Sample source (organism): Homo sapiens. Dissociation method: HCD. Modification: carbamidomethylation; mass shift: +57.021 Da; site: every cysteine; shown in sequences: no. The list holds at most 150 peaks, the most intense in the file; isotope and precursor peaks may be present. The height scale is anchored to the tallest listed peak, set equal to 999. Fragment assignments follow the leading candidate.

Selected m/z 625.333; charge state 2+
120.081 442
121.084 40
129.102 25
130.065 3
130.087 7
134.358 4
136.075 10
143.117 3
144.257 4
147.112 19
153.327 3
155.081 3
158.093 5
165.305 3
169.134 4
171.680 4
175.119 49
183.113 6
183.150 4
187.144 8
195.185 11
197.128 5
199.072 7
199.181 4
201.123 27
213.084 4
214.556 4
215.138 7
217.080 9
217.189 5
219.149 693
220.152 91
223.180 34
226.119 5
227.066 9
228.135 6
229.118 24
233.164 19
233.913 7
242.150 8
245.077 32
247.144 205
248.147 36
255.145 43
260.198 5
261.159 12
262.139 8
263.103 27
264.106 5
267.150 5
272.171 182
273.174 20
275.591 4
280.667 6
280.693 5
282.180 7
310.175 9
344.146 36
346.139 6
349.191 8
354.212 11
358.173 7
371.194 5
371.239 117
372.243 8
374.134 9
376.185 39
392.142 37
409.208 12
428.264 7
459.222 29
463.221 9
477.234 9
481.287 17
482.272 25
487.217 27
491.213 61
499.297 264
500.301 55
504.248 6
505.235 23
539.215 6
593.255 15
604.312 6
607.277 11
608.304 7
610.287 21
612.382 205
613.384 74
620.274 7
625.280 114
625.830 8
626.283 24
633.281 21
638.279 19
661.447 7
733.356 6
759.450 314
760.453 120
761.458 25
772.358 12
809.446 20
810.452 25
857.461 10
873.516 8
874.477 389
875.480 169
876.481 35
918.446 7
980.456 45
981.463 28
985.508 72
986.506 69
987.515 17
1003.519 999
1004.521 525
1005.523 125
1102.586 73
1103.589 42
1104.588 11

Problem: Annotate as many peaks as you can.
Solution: 175.119 [y1 +R]; 272.171 [y2 +P]; 371.239 [y3 +V]; 499.297 [y4 +Q]; 612.382 [y5 +I]; 759.450 [y6 +F]; 874.477 [y7 +D]; 1003.519 [y8 +E]; 1102.586 [y9 +V]; 247.144 [b2 +FV]; 376.185 [b3 +E]; 491.213 [b4 +D]; 638.279 [b5 +F]; 158.093 [y1-NH3]; 255.145 [y2-NH3]; 354.212 [y3-NH3]; 481.287 [y4-H2O]; 482.272 [y4-NH3]; 985.508 [y8-H2O]; 358.173 [b3-H2O]; 620.274 [b5-H2O]; 733.356 [b6-H2O]; 219.149 [a2]; 463.221 [a4]; 610.287 [a5]; 169.134 [internal-VP-CO]; 197.128 [internal-VP]; 201.123 [internal-VE-CO]; 217.080 [internal-ED-CO]; 227.066 [internal-ED-H2O]; 228.135 [internal-QV]; 229.118 [internal-VE]; 233.164 [internal-FI-CO]; 242.150 [internal-IQ]; 245.077 [internal-ED]; 261.159 [internal-FI]; 263.103 [internal-DF]; 344.146 [internal-VED]; 374.134 [internal-EDF-H2O]; 392.142 [internal-EDF]; 504.248 [internal-DFIQ]; 120.081 [F immonium]; 121.084 [F immonium M+1]; 220.152 [a2 M+1]; 248.147 [b2 M+1]; 264.106 [internal-DF M+1]; 273.174 [y2 M+1]; 372.243 [y3 M+1]; 500.301 [y4 M+1]; 613.384 [y5 M+1]; 760.453 [y6 M+1]; 761.458 [y6 M+2]; 875.480 [y7 M+1]; 876.481 [y7 M+2]; 986.506 [y8-H2O M+1]; 987.515 [y8-H2O M+2]; 1004.521 [y8 M+1]; 1005.523 [y8 M+2]; 1103.589 [y9 M+1]; 1104.588 [y9 M+2]

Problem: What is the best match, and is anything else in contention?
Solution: FVEDFIQVPR
Confidence: 99%

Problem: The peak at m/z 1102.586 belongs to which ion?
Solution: The peak at m/z 1102.586 is y9: the last 9 residues (VEDFIQVPR), charge 1+.